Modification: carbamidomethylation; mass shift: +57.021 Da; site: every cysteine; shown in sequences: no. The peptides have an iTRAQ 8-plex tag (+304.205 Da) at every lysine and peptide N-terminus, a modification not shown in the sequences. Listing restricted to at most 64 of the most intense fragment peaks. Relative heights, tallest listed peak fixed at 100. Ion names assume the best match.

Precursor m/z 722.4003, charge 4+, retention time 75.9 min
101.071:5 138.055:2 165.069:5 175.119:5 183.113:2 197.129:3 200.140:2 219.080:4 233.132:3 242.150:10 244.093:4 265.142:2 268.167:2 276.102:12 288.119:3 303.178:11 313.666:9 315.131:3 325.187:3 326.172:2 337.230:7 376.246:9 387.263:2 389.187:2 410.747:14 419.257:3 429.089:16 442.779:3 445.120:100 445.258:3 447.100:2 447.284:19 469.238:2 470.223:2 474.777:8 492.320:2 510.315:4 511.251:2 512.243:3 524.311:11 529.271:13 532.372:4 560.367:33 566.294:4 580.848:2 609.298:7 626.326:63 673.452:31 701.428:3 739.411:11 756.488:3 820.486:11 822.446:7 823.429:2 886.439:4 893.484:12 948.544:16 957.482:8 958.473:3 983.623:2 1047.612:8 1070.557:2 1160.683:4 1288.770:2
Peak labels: 175.119 y1, 303.178 y2, 529.271 y4, 265.142 y4^2, 626.326 y5, 313.666 y5^2, 739.411 y6, 886.439 y7, 957.482 y8, 1070.557 y9, 376.246 b1, 447.284 b2, 560.367 b3, 673.452 b4, 820.486 b5, 948.544 b6, 1047.612 b7, 1160.683 b8, 1288.770 b9, 511.251 y4-H2O, 512.243 y4-NH3, 609.298 y5-NH3, 822.446 y7-CH4SO, 893.484 y8-CH4SO, 756.488 b5-CH4SO, 983.623 b7-CH4SO, 532.372 a3, 219.080 internal-AM[Oxidation], 242.150 internal-LQ, 244.093 internal-DQ, 276.102 internal-M[Oxidation]Q, 288.119 internal-TAD, 315.131 internal-ADQ, 389.187 internal-IM[Oxidation]Q, 101.071 imm Q, 958.473 y8+i
Potential peptides:
1) AALIM[Oxidation]QVLQLTADQIAM[Oxidation]LPPEQR, probability 99%
Molecular formula: C119[13C]7H216N33[15N]O38S2
Monoisotopic mass: 2885.5661 Da
Share of listed intensity explained: 62%
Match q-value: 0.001
Observed mass: 2885.572 Da
Order not fixed by the main ion series: L10-Q14, P20-E21

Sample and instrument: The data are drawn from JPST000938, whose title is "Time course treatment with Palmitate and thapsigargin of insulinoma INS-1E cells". Sample from Rattus rattus. Sample details: material: INS-1E insulinoma cells; strain: INS-1E. The proteins underwent trypsin digestion. Recorded with HCD fragmentation (instrument: LTQ Orbitrap Velos).